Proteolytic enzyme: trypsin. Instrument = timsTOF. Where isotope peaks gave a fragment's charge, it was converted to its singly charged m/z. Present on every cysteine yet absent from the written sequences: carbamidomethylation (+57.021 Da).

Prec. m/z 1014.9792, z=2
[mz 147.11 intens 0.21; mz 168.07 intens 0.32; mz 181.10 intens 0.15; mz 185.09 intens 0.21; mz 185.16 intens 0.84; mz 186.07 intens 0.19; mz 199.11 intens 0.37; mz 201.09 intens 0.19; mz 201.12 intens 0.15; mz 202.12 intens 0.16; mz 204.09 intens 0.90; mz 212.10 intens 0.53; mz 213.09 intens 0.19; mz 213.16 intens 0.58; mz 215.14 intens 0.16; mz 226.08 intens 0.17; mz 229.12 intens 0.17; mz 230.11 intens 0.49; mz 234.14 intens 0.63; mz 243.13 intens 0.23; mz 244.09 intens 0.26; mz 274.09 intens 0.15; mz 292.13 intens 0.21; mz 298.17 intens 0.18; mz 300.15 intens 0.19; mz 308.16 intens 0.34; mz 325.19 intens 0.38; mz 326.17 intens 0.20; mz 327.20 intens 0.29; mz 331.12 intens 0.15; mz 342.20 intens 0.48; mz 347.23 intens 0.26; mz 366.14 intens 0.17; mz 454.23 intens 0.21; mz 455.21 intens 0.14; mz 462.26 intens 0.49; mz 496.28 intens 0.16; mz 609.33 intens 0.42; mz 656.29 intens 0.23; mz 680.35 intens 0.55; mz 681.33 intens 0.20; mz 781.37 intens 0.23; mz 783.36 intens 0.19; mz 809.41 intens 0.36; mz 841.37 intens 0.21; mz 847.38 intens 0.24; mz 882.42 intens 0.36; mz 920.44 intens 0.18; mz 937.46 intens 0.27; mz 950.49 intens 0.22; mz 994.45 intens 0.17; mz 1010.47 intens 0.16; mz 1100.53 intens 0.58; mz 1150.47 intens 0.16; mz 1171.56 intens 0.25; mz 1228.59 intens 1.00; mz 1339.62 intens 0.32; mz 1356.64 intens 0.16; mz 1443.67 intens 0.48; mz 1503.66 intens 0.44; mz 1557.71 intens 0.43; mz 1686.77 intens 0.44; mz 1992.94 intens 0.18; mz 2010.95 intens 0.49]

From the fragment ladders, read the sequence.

Precursor m/z 1014.9792 at 2+ works out to 2027.944 Da neutral mass.

y ladder as read from the C-terminus, with water plus a proton (19.018) as the base:
y1 147.11: +128.09 = K
y2 234.14: +87.03 = S
y3 347.23: +113.09 = L/I
y4 462.26: +115.03 = D
y5 609.33: +147.07 = F
y7 809.41: +200.08 = possibly A + E
y8 937.46: +128.05 = Q
y9 1100.53: +163.07 = Y
y10 1171.56: +71.03 = A
y11 1228.59: +57.03 = G
y12 1356.64: +128.05 = Q
y13 1443.67: +87.03 = S
y14 1557.71: +114.04 = N
y15 1686.77: +129.06 = E
Between the last y ion and the whole peptide (MH+): 342.18 = possibly R + W

Result: {342.18}ENSQGAYQ{200.08}FDLSK, incomplete where a mass is shown. Read L as L or I.

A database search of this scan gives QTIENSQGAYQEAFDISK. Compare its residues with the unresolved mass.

342.18 = QTI (calculated 342.190)
200.08 = EA (calculated 200.080)
Calculated mass 2027.944 Da; observed 2027.944 Da.

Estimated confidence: 99%
Peak identities:
147.11,y(1) +K
234.14,y(2) +S
347.23,y(3) +I
462.26,y(4) +D
609.33,y(5) +F
809.41,y(7) +EA
937.46,y(8) +Q
1100.53,y(9) +Y
1171.56,y(10) +A
1228.59,y(11) +G
1356.64,y(12) +Q
1443.67,y(13) +S
1557.71,y(14) +N
1686.77,y(15) +E
230.11,b(2) +QT
920.44,y(8)-NH3
1339.62,y(12)-NH3
212.10,b(2)-H2O
213.09,b(2)-NH3
325.19,b(3)-H2O
326.17,b(3)-NH3
454.23,b(4)-H2O
455.21,b(4)-NH3
656.29,b(6)-NH3
783.36,b(7)-H2O
841.37,b(8)-NH3
202.12,a(2)
201.09,int. EA
201.12,int. IS
215.14,int. TI
226.08,int. EN-H2O
229.12,int. DI
243.13,int. IE
244.09,int. EN
292.13,int. YQ
331.12,int. ENS